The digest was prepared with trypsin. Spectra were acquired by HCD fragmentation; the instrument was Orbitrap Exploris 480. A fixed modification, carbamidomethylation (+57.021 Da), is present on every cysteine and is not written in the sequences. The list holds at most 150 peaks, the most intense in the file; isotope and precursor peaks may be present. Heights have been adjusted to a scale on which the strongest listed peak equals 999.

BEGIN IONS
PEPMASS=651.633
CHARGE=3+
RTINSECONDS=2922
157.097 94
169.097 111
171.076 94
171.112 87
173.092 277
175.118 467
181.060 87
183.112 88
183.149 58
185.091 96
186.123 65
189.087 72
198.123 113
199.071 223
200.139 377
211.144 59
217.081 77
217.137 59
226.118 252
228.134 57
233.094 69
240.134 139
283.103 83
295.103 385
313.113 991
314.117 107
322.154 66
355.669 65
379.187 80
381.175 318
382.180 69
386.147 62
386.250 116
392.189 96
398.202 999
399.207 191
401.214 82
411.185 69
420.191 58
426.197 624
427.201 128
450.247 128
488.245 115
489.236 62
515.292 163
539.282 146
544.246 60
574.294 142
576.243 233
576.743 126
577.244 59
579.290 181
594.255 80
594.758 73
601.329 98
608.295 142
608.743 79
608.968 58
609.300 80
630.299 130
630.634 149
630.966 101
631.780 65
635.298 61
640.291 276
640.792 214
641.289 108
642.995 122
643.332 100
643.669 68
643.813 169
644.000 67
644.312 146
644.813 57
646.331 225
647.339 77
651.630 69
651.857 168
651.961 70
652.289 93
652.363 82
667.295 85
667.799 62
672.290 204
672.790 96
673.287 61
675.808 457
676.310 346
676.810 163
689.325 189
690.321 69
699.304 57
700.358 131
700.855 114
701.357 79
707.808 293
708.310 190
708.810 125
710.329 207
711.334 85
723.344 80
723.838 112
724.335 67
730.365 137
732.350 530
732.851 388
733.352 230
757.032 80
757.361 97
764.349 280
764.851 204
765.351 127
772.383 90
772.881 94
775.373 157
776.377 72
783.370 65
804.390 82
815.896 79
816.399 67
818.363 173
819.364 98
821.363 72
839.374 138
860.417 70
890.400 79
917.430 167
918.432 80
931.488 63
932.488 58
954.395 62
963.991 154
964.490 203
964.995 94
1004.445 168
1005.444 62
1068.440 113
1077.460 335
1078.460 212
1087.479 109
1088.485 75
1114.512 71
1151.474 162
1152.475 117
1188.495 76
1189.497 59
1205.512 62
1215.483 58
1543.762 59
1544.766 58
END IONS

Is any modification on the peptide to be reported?
Yes. Modification(s): cyclisation to pyroglutamate on the N-terminus, oxidation on M8 and oxidation on M15.

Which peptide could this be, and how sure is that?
{"[-17.0265]-QSNILAKM[+15.9949]NDEMEKM[+15.9949]R": "99%"}

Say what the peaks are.
* 175.118 = y1
* 322.154 = y2
* 450.247 = y3
* 579.290 = y4
* 710.329 = y5
* 355.669 = y5^2
* 839.374 = y6
* 420.191 = y6^2
* 954.395 = y7
* 1068.440 = y8
* 1215.483 = y9
* 672.290 = y10^2
* 707.808 = y11^2
* 764.349 = y12^2
* 199.071 = b2
* 313.113 = b3
* 426.197 = b4
* 539.282 = b5
* 1114.512 = b10
* 386.250 = y3-CH4SO
* 515.292 = y4-CH4SO
* 646.331 = y5-CH4SO
* 775.373 = y6-CH4SO
* 821.363 = y6-H2O
* 411.185 = y6-H2O^2
* 890.400 = y7-CH4SO
* 1004.445 = y8-CH4SO
* 1151.474 = y9-CH4SO
* 640.291 = y10-CH4SO^2
* 675.808 = y11-CH4SO^2
* 732.350 = y12-CH4SO^2
* 181.060 = b2-H2O
* 295.103 = b3-H2O
* 171.076 = a2
* 398.202 = a4
* 630.299 = parent-CH4SO^3
* 651.630 = parent^3
* 314.117 = b3 iso1
* 399.207 = a4 iso1
* 427.201 = b4 iso1
* 630.634 = parent-CH4SO^3 iso1
* 630.966 = parent-CH4SO^3 iso2
* 640.792 = y10-CH4SO^2 iso1
* 641.289 = y10-CH4SO^2 iso2
* 647.339 = y5-CH4SO iso1
* 651.961 = parent^3 iso1
* 672.790 = y10^2 iso1
* 673.287 = y10^2 iso2
* 676.310 = y11-CH4SO^2 iso1
* 676.810 = y11-CH4SO^2 iso2
* 708.310 = y11^2 iso1
* 708.810 = y11^2 iso2
* 711.334 = y5 iso1
* 732.851 = y12-CH4SO^2 iso1
* 733.352 = y12-CH4SO^2 iso2
* 764.851 = y12^2 iso1
* 765.351 = y12^2 iso2
* 776.377 = y6-CH4SO iso1
* 1005.444 = y8-CH4SO iso1
* 1152.475 = y9-CH4SO iso1

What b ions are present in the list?
b2, b3, b4, b5 and b10.

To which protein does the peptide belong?
60 kDa neurofilament protein (Q01240, Doryteuthis pealeii), residues 230 to 245; it is shared, with other genes numbering 2.

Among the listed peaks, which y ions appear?
y1, y2, y3, y4, y5, y6, y7, y8, y9, y10, y11 and y12.

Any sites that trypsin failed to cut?
2 found, after K7 and K14.